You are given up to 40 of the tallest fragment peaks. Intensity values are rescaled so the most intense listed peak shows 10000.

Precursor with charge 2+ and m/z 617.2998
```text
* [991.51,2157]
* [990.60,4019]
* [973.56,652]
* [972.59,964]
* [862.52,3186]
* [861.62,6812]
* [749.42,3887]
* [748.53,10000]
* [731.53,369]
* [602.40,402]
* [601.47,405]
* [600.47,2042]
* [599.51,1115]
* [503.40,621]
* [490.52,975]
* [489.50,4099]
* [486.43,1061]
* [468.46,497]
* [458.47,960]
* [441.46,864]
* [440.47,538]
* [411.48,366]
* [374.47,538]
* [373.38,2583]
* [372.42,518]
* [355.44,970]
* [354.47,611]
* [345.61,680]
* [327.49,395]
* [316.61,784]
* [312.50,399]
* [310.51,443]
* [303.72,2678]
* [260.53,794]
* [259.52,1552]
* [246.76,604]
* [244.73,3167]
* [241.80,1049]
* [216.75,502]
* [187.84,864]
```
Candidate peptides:
- GGEELMQWGVK (confidence 90%)
Chemical formula: C54H84N14O17S; Mass error: -0.7 ppm; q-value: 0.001; Residues the ladder does not order: G1-E3, M6-Q7, W8-K11
Fragment ions:
y4+ 489.50
y6+ 748.53
y7+ 861.62
y8+ 990.60
b4+ 373.38
b5+ 486.43
y5-NH3+ 600.47
y6-NH3+ 731.53
y8-H2O+ 972.59
b4-H2O+ 355.44
b5-H2O+ 468.46
a5+ 458.47
b6-H2O+ or y5-H2O+ 599.51
b4+ M+1 374.47
y4+ M+1 490.52
y5-NH3+ M+1 601.47
y6+ M+1 749.42
y7+ M+1 862.52
y8+ M+1 991.51

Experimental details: Recorded for this sample: organism: enrichment culture (Acetobacterium wieringae and Comamonas sp.); material: cells; medium: H2/bicarbonate minimal medium; treatment: no isoprene; time: 10 days. The digesting enzyme was trypsin. Spectra were recorded on Orbitrap Fusion Lumos using HCD fragmentation. MS2 resolution: low (0.5 m/z tolerance).